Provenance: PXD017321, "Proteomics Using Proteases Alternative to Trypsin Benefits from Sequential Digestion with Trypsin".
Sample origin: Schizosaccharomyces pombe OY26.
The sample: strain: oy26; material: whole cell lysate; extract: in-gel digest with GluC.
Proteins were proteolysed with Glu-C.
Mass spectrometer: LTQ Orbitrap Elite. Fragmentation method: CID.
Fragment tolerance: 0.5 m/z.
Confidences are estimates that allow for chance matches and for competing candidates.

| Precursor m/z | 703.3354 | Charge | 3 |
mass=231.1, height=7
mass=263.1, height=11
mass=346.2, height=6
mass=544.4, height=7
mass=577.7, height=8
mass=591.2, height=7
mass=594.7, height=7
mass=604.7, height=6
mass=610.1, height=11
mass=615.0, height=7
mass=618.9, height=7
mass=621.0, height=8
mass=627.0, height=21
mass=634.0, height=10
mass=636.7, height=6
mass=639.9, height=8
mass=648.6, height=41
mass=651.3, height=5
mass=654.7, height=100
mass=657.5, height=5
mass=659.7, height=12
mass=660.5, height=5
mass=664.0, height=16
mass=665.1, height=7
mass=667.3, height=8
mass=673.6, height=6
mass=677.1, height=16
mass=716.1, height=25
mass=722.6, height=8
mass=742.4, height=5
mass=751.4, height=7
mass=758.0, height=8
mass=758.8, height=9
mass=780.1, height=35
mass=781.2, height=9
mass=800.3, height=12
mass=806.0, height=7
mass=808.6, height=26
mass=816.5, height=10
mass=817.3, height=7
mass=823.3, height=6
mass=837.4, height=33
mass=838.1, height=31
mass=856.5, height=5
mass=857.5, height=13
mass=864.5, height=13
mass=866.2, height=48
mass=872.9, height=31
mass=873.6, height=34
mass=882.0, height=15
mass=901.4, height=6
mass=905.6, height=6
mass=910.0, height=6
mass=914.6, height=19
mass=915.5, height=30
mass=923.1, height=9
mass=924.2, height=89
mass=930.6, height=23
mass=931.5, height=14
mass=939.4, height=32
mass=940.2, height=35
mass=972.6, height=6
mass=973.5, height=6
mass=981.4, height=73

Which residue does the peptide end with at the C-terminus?
The residue is glutamate (E).

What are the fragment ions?
263.1 [y2+ +DE]; 816.5 [y14++]; 882.0 [y15++ +M]; 939.4 [y16++ +D]; 231.1 [b2+ +TE]; 591.2 [b5+ +DMN]; 659.7 [b11++]; 716.1 [b12++ +L]; 780.1 [b13++ +Q]; 837.4 [b14++ +D]; 872.9 [b15++ +A]; 981.4 [b17++ +TD]; 654.7 [b17+++]; 930.6 [y16-H2O++]; 914.6 [b16-H2O++]

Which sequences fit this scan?
TEDMNKSNRKLLQDATDE, 0.99

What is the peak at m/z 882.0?
The peak at m/z 882.0 comes from y15++, that is, the last 15 residues (MNKSNRKLLQDATDE), charge 2+.